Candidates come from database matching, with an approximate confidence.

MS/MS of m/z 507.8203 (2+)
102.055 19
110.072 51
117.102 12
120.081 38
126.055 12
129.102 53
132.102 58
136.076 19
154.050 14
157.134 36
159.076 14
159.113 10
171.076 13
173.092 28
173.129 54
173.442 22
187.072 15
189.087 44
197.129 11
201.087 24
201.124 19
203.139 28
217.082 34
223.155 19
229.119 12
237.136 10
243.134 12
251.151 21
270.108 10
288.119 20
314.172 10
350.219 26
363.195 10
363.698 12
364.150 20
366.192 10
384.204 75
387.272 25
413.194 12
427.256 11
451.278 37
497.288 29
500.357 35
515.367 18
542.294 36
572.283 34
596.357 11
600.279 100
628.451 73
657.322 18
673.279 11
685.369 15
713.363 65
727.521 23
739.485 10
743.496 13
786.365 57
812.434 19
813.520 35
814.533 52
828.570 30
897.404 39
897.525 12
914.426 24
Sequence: GETVKIVRI
Estimated confidence: 0.99
Chemical formula: C45H83N13O13
Calculated monoisotopic mass: 1013.6233 Da
Share of listed intensity explained: 19%
Source protein: Protein PALS1 (PALS1, Q8N3R9)
Protein positions: 251-259
Taxon: Homo sapiens
Precursor neutral mass: 1013.626 Da
Residues whose order the peaks leave open: G1-E2, V7-R8
Peaks accounted for: 102.055 is Imm-E; 132.102 is y1; 159.076 is a2; 187.072 is b2; 270.108 is b3-18; 288.119 is b3; 387.272 is y3; 500.357 is y4; 628.451 is y5; 727.521 is y6; 828.570 is y7
Probable second peptide in the scan: SEFVHIVAI (2+, m/z 507.79): 203.139 is y2; 217.082 is b2; 364.150 is b3; 600.279 is b5; 713.363 is b6; 812.434 is b7

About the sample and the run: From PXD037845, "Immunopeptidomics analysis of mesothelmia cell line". Material from Homo sapiens was analysed. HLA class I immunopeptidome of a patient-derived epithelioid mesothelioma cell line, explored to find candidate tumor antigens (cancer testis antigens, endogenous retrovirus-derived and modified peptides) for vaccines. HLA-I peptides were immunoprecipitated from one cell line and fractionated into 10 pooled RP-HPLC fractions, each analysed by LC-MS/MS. The experiment did not involve protease digestion of the sample. Instrument: Orbitrap Fusion.